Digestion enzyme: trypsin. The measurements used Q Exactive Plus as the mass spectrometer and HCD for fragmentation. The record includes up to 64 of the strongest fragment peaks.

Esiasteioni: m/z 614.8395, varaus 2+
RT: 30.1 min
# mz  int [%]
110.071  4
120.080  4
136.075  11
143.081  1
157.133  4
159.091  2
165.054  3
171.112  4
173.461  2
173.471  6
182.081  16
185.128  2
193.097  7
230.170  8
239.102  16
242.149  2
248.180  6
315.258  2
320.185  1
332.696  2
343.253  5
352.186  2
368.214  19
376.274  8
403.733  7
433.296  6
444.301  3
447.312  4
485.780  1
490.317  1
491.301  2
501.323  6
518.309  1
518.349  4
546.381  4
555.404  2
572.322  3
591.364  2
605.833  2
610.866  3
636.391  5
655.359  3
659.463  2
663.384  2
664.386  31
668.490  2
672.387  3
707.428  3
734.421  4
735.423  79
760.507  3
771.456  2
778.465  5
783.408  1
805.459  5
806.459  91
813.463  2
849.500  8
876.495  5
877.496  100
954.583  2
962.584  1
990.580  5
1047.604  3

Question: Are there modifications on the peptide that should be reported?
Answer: Yes, as follows: a TMT 6/10/11-plex tag on the N-terminus.

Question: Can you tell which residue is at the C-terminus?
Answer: The residue is tyrosine (Y).

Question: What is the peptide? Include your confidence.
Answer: (+229.16)-ITGYAAAIGY
Probability: 0.99

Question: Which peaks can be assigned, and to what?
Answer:
| m/z | ion |
|---|---|
| 182.081 | y1 |
| 239.102 | y2 |
| 352.186 | y3 |
| 343.253 | b1 |
| 444.301 | b2 |
| 501.323 | b3 |
| 664.386 | b4 |
| 735.423 | b5 |
| 806.459 | b6 |
| 877.496 | b7 |
| 990.580 | b8 |
| 1047.604 | b9 |
| 315.258 | a1 |
| 636.391 | a4 |
| 707.428 | a5 |
| 778.465 | a6 |
| 849.500 | a7 |
| 962.584 | a8 |
| 605.833 | p-H2O(2+) |
| 143.081 | int(AA) |
| 157.133 | int(AI-CO) |
| 171.112 | int(IG) |
| 185.128 | int(AI) |
| 242.149 | int(AIG) |
| 136.075 | imm Y |
| 230.170 | whole tag |

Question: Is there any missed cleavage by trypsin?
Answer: No, none.